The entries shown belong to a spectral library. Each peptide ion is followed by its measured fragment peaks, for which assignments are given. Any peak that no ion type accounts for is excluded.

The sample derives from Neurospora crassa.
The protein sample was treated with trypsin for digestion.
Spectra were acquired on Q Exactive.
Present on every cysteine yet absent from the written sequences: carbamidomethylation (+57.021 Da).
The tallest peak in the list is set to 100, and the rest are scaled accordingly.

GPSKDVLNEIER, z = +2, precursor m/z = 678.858
175.119 / 100 "y1"
987.513 / 74 "y8"
127.087 / 54 "a2"
872.487 / 46 "y7"
773.417 / 45 "y6"
155.082 / 40 "b2"
1202.642 / 23 "y10"
243.134 / 19 "internal EI"
158.093 / 17 "y1-NH3"
242.115 / 16 "b3"
1115.605 / 14 "y9"
215.140 / 14 "internal EI-CO"
216.134 / 14 "internal SK"
417.247 / 10 "y3"
313.189 / 9 "internal PSK"
558.309 / 9 "y9++"
198.125 / 8 "internal SK-H2O"
467.229 / 8 "b5-H2O"
546.294 / 8 "y4"
How sure: secure

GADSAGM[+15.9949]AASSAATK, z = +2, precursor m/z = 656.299
129.103 / 100 "y1-H2O"
846.433 / 67 "y10-CH4SO"
129.067 / 53 "b2"
706.374 / 53 "y8"
635.339 / 43 "y7"
910.432 / 39 "y10"
101.072 / 37 "a2"
147.113 / 36 "y1"
248.161 / 32 "y2"
564.303 / 30 "y6"
244.093 / 27 "b3"
203.067 / 24 "internal DS"
477.267 / 23 "y5"
331.124 / 21 "b4"
319.197 / 18 "y3"
390.235 / 17 "y4"
130.086 / 10 "y1-NH3"
313.115 / 9 "b4-H2O"
143.082 / 9 "internal AA"
185.056 / 8 "internal DS-H2O"
How sure: secure

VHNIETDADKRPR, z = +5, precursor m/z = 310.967
278.688 / 100 "y4++"
237.135 / 36 "b2"
429.234 / 28 "y7++"
110.072 / 26 "immonium H"
371.721 / 25 "y6++"
351.178 / 25 "b3"
175.120 / 17 "y1"
102.056 / 16 "immonium E"
272.172 / 15 "y2"
252.110 / 12 "internal HN"
336.203 / 10 "y5++"
479.759 / 6 "y8++"
270.176 / 6 "y4-NH3++"
420.725 / 6 "y7-NH3++"
112.088 / 5 "immonium R-NH3"
333.166 / 5 "b3-H2O"
365.193 / 5 "internal HNI"
420.227 / 4 "y7-H2O++"
217.083 / 4 "internal TD"
363.209 / 4 "y6-NH3++"
How sure: secure

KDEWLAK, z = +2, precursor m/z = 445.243
129.103 / 100 "y1-H2O"
147.113 / 58 "y1"
130.087 / 47 "y1-NH3"
218.151 / 22 "y2"
646.359 / 16 "y5"
102.056 / 15 "immonium E"
159.092 / 11 "immonium W"
201.124 / 10 "y2-NH3"
How sure: probable